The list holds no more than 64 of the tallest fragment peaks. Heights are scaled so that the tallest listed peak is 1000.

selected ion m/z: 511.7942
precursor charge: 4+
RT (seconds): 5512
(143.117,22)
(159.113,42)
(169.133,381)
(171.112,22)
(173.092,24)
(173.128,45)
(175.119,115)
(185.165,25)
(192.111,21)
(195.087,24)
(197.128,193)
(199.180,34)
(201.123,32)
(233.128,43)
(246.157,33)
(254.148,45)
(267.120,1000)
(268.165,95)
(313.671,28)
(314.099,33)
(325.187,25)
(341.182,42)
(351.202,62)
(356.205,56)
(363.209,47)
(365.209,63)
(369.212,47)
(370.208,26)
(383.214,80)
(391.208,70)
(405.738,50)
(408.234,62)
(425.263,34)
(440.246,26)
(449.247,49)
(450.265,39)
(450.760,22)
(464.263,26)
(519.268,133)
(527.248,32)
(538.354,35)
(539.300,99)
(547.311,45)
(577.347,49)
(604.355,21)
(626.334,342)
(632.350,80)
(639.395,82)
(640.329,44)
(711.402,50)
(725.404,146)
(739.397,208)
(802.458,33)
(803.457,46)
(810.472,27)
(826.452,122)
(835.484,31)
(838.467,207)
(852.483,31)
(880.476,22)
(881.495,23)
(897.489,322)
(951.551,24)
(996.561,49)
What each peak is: 175.119: y1, 246.157: y2, 383.214: y3, 192.111: y3^2, 539.300: y5, 626.334: y6, 313.671: y6^2, 725.404: y7, 363.209: y7^2, 826.452: y8, 897.489: y9, 449.247: y9^2, 996.561: y10, 547.311: y11^2, 365.209: y11^3, 197.128: b2, 440.246: b4, 739.397: b7, 370.208: b7^2, 838.467: b8, 951.551: b9, 233.128: y4-17^2, 169.133: a2, 711.402: a7, 810.472: a8, 143.117: internal VA-28, 171.112: internal VA, 173.092: internal AT, 173.128: internal TV-28, 201.123: internal TV, 268.165: internal PVA, 341.182: internal PDK, 369.212: internal PVAT, 527.248: internal PDKAD, 640.329: internal PDKADL
Top hit: VPDKADLVIPVATVSGVHAR (near certain, 99%)
Elemental formula: C91H154N26O27; Calculated mass: 2043.1477 Da; Cleavages seen: 14 of 19; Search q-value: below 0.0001; Observed mass: 2043.148 Da
Probable co-eluting peptide: HGPVQLPYTLLHR/3 at m/z 510.96, with 195.087: b2, 391.208: b4, 425.263: y3, 519.268: b5, 632.350: b6, 639.395: y5, 802.458: y6

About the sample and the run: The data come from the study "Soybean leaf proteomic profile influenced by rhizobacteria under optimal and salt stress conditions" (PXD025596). The sample was taken from Glycine max. The sample: material: leaf; setting: growth chamber, vermiculite; time: 28 days after planting. Peptides were produced with trypsin as the protease. MS/MS acquired on Q Exactive HF.